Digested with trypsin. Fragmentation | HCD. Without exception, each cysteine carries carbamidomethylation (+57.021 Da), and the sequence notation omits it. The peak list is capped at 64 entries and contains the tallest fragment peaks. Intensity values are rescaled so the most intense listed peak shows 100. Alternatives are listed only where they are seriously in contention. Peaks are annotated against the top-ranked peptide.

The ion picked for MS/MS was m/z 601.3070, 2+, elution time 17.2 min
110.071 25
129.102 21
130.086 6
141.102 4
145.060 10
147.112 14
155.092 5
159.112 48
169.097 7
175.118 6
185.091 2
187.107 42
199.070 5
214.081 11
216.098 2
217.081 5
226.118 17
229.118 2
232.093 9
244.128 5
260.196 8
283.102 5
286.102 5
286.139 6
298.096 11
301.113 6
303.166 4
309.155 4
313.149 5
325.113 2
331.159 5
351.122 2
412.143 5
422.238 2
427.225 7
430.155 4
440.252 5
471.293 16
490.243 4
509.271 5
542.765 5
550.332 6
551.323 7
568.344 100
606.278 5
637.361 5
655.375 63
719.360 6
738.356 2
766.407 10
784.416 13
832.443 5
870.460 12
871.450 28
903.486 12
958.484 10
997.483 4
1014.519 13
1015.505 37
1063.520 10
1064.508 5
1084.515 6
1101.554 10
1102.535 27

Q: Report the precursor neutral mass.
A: Using (m/z − 1.00728) × 2, the mass is 1200.599 Da.

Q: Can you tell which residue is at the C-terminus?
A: K, lysine.

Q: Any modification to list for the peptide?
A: Yes (deamidation on Q6).

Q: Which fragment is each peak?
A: 129.102: y1-H2O, 130.086: y1-NH3, 145.060: internal SG, 147.112: y1, 159.112: a2, 169.097: b2-H2O, 185.091: internal SP, 187.107: b2, 199.070: internal SQ[Deamidated]-H2O, 214.081: internal SGS-H2O, 217.081: internal SQ[Deamidated], 226.118: b3-H2O, 232.093: internal SGS, 244.128: b3, 260.196: y2, 303.166: a4, 309.155: internal PPN, 313.149: b4-H2O, 331.159: b4, 422.238: internal PPNL, 427.225: y8-H2O++, 471.293: y4, 542.765: y11-H2O++, 551.323: y5-NH3, 568.344: y5, 637.361: y6-H2O, 655.375: y6, 766.407: y7-H2O, 784.416: y7, 871.450: y8, 958.484: y9, 1015.505: y10, 1084.515: y11-H2O, 1102.535: y11

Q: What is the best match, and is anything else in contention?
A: VSGSSQ[Deamidated]SPPNLK
Probability: 99%
Alternative assignments: none found